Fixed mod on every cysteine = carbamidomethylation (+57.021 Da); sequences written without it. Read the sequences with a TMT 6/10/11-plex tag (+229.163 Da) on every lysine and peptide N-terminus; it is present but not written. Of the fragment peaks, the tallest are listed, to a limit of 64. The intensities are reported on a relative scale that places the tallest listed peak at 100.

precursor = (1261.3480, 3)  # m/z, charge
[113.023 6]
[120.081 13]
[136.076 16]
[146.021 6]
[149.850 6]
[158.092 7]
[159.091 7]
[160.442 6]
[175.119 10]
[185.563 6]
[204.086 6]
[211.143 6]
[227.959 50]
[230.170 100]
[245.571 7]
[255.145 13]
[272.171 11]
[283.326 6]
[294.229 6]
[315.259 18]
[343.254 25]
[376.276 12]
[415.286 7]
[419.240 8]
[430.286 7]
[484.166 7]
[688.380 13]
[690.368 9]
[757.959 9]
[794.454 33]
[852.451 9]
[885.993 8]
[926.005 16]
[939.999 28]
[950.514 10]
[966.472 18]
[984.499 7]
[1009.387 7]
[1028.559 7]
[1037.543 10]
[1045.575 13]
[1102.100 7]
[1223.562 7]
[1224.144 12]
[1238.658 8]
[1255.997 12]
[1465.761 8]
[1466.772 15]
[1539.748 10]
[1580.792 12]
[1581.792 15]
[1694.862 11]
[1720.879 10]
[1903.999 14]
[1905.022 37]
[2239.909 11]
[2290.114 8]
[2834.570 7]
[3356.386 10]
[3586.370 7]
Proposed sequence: ISSGNYDQEQLGKPIIDEVLSAGDVLYFPR
Match confidence: fairly confident
PTMs: only the fixed ones | Chemical formula: C165[13C]8H271N39[15N]2O53 | Monoisotopic mass: 3780.9980 Da | Matched intensity: 51% | Backbone bonds with an ion: 13 of 29 | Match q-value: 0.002 | Protein match: Bifunctional lysine-specific demethylase and histidyl-hydroxylase NO66 (NO66, Q7K4H4) | Organism: Drosophila melanogaster
Peak annotations: immonium F (120.081), immonium Y (136.076), y1-17 (158.092), y1 (175.119), whole tag (230.170), y2-17 (255.145), y2 (272.171), a1 (315.259), b1 (343.254), y3 (419.240), b2 (430.286), b5 (688.380), y6 (794.454), b13^2+ (939.999), b7 (966.472), y9 (1037.543), b9 (1223.562), y13 (1465.761), y13 13C (1466.772), y14 (1580.792), y14 13C (1581.792), y17 (1903.999)

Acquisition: The sample analysed here came from Drosophila melanogaster. The study asks how the Cul4-DDB1 substrate receptor BRWD3 controls H3K4 methylation in Drosophila. Anti-HA immunoprecipitates from embryos expressing BRWD3-HA and from Oregon-R control embryos (three biological replicates each) were TMT-labelled, pooled and analysed together to find BRWD3 interactors. Sample conditions: material: embryos; time: 18-24 h after egg laying; extract: anti-HA immunoprecipitation; mixed conditions: BRWD3-HA IP and Oregon-R control IP, 3 replicates each. Digestion: trypsin. Spectra were recorded on Orbitrap Fusion using HCD fragmentation.